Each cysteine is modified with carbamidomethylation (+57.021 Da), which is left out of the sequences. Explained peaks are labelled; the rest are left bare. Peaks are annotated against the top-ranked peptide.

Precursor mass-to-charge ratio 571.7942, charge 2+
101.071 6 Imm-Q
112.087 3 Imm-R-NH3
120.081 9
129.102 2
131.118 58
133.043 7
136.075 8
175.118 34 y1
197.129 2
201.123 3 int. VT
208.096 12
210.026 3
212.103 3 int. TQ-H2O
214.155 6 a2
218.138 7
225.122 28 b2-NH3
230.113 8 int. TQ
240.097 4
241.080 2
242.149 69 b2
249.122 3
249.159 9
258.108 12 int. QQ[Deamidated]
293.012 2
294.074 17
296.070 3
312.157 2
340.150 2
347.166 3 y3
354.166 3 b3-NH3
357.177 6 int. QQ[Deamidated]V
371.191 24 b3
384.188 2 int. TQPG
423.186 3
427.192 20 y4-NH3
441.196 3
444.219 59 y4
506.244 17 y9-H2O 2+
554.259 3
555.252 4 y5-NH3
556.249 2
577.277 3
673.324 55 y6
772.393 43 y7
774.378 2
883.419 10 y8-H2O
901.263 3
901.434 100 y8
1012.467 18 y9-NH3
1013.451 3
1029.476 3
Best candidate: LQQ[Deamidated]VTQPGDR 0.99
Mods: deamidation on Q3
Chemical formula: C47H79N15O18
Monoisotopic mass: 1141.5728 Da
Precursor error: +1.0 ppm
Share of listed intensity explained: 75%
Observed mass: 1141.574 Da
Residues the ladder does not order: L1-Q2, T5-Q6, G8-D9

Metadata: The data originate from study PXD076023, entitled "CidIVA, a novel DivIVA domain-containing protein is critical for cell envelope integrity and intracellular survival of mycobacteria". FLAG immunoprecipitation from cell lysates; reduction with TCEP, alkylation with iodoacetamide, trypsin digestion 16 h at 37 °C, C18 cleanup; LC-MS/MS on Orbitrap, Proteome Discoverer results. Recorded for this sample: organism: Mycobacterium smegmatis; material: cell lysate immunoprecipitate; treatment: anti-FLAG pull-down; time: 12 h growth. Proteolysis was carried out with trypsin. The fragmentation method was HCD, and the measurements were made on orbitrap.